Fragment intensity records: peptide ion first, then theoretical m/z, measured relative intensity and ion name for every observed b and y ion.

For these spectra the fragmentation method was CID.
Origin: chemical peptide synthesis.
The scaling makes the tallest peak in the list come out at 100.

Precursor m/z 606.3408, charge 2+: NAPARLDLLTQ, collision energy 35
186.087(2.0) (b2)
248.124(26.0) (y2)
361.208(7.0) (y3)
474.292(6.0) (y4)
482.782(3.0) (b9^2)
510.278(3.0) (b5)
513.801(100.0) (y9^2)
533.306(16.0) (b10^2)
549.319(2.0) (y10^2)
589.319(14.0) (y5)
623.362(4.0) (b6)
702.403(1.0) (y6)
738.389(8.0) (b7)
851.473(20.0) (b8)
858.504(1.0) (y7)
964.557(58.0) (b9)
1026.594(21.0) (y9)
1065.605(33.0) (b10)

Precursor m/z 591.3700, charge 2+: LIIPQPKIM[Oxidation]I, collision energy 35
227.175(30.0) (b2)
279.137(1.0) (y2)
340.259(23.0) (b3)
421.744(86.0) (y7^2)
478.286(43.0) (y8^2)
525.823(14.0) (b9^2)
534.828(2.0) (y9^2)
565.371(4.0) (b5)
617.369(16.0) (y5)
842.480(100.0) (y7)
903.603(2.0) (b8)
955.565(7.0) (y8)

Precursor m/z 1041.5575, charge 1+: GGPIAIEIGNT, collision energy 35
396.224(6.0) (b5)
509.308(13.0) (b6)
533.257(5.0) (y5)
638.351(41.0) (b7)
646.341(5.0) (y6)
717.378(5.0) (y7)
751.435(100.0) (b8)
808.456(45.0) (b9)
922.499(49.0) (b10)
927.515(6.0) (y9)

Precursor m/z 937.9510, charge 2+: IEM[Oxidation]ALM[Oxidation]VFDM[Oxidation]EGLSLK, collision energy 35
347.229(32.0) (y3)
390.169(6.0) (b3)
460.313(6.0) (y4)
461.206(14.0) (b4)
517.334(23.0) (y5)
528.258(1.0) (y9^2)
574.291(19.0) (b5)
646.377(16.0) (y6)
651.309(2.0) (y11^2)
721.326(28.0) (b6)
743.370(2.0) (y13^2)
793.412(25.0) (y7)
816.888(47.0) (y14^2)
820.394(46.0) (b7)
881.409(7.0) (y15^2)
908.439(76.0) (y8)
967.463(25.0) (b8)
1055.508(100.0) (y9)
1082.490(13.0) (b9)
1154.576(64.0) (y10)
1229.525(10.0) (b10)
1301.612(76.0) (y11)
1358.568(13.0) (b11)
1414.696(21.0) (y12)
1415.589(21.0) (b12)
1485.733(17.0) (y13)
1528.673(48.0) (b13)
1615.705(14.0) (b14)
1632.768(2.0) (y14)
1728.789(4.0) (b15)

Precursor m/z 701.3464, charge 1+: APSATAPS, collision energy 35
256.129(2.0) (b3)
327.166(2.0) (b4)
428.214(8.0) (b5)
499.251(100.0) (b6)
533.257(2.0) (y6)
596.304(1.0) (b7)

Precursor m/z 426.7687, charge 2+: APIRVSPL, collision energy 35
132.102(1.0) (y1)
169.097(5.0) (b2)
229.155(90.0) (y2)
282.181(2.0) (b3)
312.695(3.0) (b6^2)
316.187(13.0) (y3)
342.724(2.0) (y6^2)
361.221(21.0) (b7^2)
391.250(56.0) (y7^2)
415.255(3.0) (y4)
438.282(7.0) (b4)
537.351(15.0) (b5)
571.356(7.0) (y5)
624.383(100.0) (b6)
684.440(16.0) (y6)
781.493(2.0) (y7)

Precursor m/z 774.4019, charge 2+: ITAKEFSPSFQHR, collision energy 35
286.176(2.0) (b3)
312.178(7.0) (y2)
386.198(2.0) (y6^2)
414.271(9.0) (b4)
429.714(2.0) (y7^2)
440.236(10.0) (y3)
481.253(2.0) (b9^2)
503.249(1.0) (y8^2)
543.314(29.0) (b5)
554.787(1.0) (b10^2)
567.770(3.0) (y9^2)
587.305(8.0) (y4)
618.817(1.0) (b11^2)
631.817(21.0) (y10^2)
667.336(63.0) (y11^2)
674.337(9.0) (y5)
687.346(1.0) (b12^2)
690.382(26.0) (b6)
717.860(12.0) (y12^2)
771.390(1.0) (y6)
858.422(78.0) (y7)
874.467(2.0) (b8)
961.499(2.0) (b9)
1005.490(100.0) (y8)
1108.567(4.0) (b10)
1134.533(79.0) (y9)
1236.626(5.0) (b11)
1262.628(4.0) (y10)
1333.665(4.0) (y11)
1373.685(12.0) (b12)

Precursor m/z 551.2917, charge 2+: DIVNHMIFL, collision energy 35
229.118(2.0) (b2)
279.170(56.0) (y2)
387.702(4.0) (y6^2)
392.254(2.0) (y3)
412.210(2.0) (b7^2)
437.236(3.0) (y7^2)
485.744(28.0) (b8^2)
493.778(2.0) (y8^2)
523.295(5.0) (y4)
710.329(4.0) (b6)
774.397(8.0) (y6)
823.413(100.0) (b7)
873.465(6.0) (y7)
970.482(24.0) (b8)

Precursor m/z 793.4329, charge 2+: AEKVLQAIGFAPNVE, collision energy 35
329.182(1.0) (b3)
428.250(3.0) (b4)
458.225(57.0) (y4)
529.262(57.0) (y5)
541.334(10.0) (b5)
613.351(2.0) (b12^2)
669.393(13.0) (b6)
670.372(8.0) (b13^2)
676.330(6.0) (y6)
693.393(2.0) (y13^2)
719.906(14.0) (b14^2)
733.352(62.0) (y7)
740.430(12.0) (b7)
846.436(14.0) (y8)
853.514(100.0) (b8)
910.536(10.0) (b9)
917.473(15.0) (y9)
1045.531(11.0) (y10)
1057.604(81.0) (b10)
1128.641(63.0) (b11)
1158.615(4.0) (y11)
1257.684(2.0) (y12)
1339.737(2.0) (b13)

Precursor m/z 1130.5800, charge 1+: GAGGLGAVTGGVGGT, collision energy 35
484.251(1.6) (b7)
548.267(21.0) (y7)
583.320(14.5) (b8)
647.336(16.1) (y8)
684.367(22.6) (b9)
718.373(4.8) (y9)
741.389(11.3) (b10)
775.394(16.1) (y10)
798.410(22.6) (b11)
888.479(4.8) (y11)
897.479(100.0) (b12)
945.500(11.3) (y12)
954.500(38.7) (b13)
1002.521(43.6) (y13)
1011.522(61.3) (b14)

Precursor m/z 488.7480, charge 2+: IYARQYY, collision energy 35
182.081(18.0) (y1)
277.155(25.0) (b2)
316.679(1.0) (b5^2)
345.145(8.0) (y2)
348.192(3.0) (b3)
398.211(19.0) (b6^2)
432.206(9.0) (y6^2)
473.203(1.0) (y3)
504.293(3.0) (b4)
629.304(8.0) (y4)
632.352(11.0) (b5)
700.341(100.0) (y5)
795.415(41.0) (b6)
863.405(17.0) (y6)